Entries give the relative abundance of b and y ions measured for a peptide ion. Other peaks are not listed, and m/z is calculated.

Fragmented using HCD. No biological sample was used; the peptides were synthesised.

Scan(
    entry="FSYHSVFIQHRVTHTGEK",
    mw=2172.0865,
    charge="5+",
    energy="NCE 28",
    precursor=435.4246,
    ms2={147.113: (54, "y1"), 217.616: (6, "y4(2+)"), 235.108: (18, "b2"), 268.119: (10, "b4(2+)"), 276.155: (10, "y2"), 311.635: (5, "b5(2+)"), 333.177: (27, "y3"), 398.211: (11, "y10(3+)"), 416.205: (14, "b10(3+)"), 434.225: (59, "y4"), 435.906: (90, "y11(3+)"), 464.254: (12, "y8(2+)"), 484.928: (78, "y12(3+)"), 501.261: (16, "b12(3+)"), 517.951: (20, "y13(3+)"), 532.783: (59, "y9(2+)"), 534.944: (9, "b13(3+)"), 546.962: (49, "y14(3+)"), 592.648: (100, "y15(3+)"), 596.813: (93, "y10(2+)"), 614.313: (17, "b15(3+)"), 633.320: (17, "b16(3+)"), 653.355: (64, "y11(2+)"), 672.331: (8, "y6"), 721.330: (35, "b6"), 726.889: (79, "y12(2+)"), 776.423: (10, "y13(2+)"), 819.939: (26, "y14(2+)")}
)

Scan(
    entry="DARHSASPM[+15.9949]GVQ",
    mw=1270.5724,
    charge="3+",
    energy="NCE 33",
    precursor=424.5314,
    ms2={147.076: (100, "y1"), 187.071: (1, "b2"), 240.619: (2, "b4(2+)"), 246.145: (2, "y2"), 284.135: (4, "b5(2+)"), 319.654: (6, "b6(2+)"), 343.172: (6, "b3"), 363.170: (56, "b7(2+)"), 411.696: (20, "b8(2+)"), 480.231: (6, "b4"), 485.214: (54, "b9(2+)"), 513.725: (46, "b10(2+)"), 563.259: (1, "b11(2+)"), 567.263: (5, "b5"), 638.300: (14, "b6"), 725.333: (48, "b7"), 1026.442: (5, "b10")}
)

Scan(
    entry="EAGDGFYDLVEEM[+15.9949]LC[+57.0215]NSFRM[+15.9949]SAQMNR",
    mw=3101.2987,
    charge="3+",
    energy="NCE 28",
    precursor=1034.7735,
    ms2={175.119: (4, "y1"), 201.087: (10, "b2"), 258.108: (4, "b3"), 373.135: (9, "b4"), 430.157: (7, "b5"), 577.225: (15, "b6"), 578.771: (4, "y9(2+)"), 622.287: (7, "y10(2+)"), 679.309: (5, "y11(2+)"), 740.289: (6, "b7"), 759.324: (27, "y12(2+)"), 815.866: (12, "y13(2+)"), 855.316: (7, "b8"), 889.384: (22, "y14(2+)"), 953.905: (39, "y15(2+)"), 1018.426: (100, "y16(2+)"), 1067.960: (79, "y17(2+)"), 1124.503: (48, "y18(2+)"), 1125.478: (20, "b19(2+)"), 1182.016: (88, "y19(2+)"), 1263.548: (94, "y20(2+)"), 1337.082: (19, "y21(2+)"), 1357.610: (6, "y11"), 1365.593: (23, "y22(2+)"), 1423.106: (7, "y23(2+)"), 1451.617: (8, "y24(2+)")}
)